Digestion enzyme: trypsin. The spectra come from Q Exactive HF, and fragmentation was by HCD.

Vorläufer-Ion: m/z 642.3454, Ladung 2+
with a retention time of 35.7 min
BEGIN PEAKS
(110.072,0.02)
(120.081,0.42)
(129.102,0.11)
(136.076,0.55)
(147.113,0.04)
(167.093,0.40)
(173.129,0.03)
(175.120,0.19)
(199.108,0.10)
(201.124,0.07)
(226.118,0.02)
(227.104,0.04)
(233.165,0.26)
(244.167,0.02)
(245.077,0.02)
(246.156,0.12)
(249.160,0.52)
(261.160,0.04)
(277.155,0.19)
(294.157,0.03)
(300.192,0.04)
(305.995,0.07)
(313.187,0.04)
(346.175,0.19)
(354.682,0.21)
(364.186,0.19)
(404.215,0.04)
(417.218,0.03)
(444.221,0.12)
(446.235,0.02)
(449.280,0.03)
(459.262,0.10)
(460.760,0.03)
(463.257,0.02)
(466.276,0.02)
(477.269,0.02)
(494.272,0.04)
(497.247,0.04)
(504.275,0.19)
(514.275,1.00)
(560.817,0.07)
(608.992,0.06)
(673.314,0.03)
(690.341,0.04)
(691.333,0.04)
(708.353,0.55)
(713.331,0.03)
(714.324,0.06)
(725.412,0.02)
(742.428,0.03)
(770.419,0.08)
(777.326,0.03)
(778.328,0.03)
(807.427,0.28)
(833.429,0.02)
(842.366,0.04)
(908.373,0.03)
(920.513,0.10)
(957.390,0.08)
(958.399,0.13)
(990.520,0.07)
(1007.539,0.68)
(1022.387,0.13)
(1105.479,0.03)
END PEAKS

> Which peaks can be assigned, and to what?
175.120 (y1), 417.218 (y3), 514.275 (y4), 708.353 (y5), 354.682 (y5^2+), 807.427 (y6), 404.215 (y6^2+), 920.513 (y7), 460.760 (y7^2+), 1007.539 (y8), 504.275 (y8^2+), 560.817 (y9^2+), 277.155 (b2), 364.186 (b3), 477.269 (b4), 770.419 (b6), 497.247 (y4-NH3), 691.333 (y5-NH3), 990.520 (y8-NH3), 346.175 (b3-H2O), 459.262 (b4-H2O), 249.160 (a2), 449.280 (a4), 742.428 (a6), 173.129 (internal IS-CO), 201.124 (internal IS), 226.118 (internal PQ), 294.157 (internal VH[+57.0215]), 300.192 (internal SLV), 494.272 (internal SLVH[+57.0215]), 110.072 (H immonium), 136.076 (Y immonium)

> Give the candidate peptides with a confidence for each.
YISLVH[+57.0215]PQNR
ID confidence: 0.90

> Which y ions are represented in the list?
y1, y3, y4, y5, y6, y7, y8 and y9.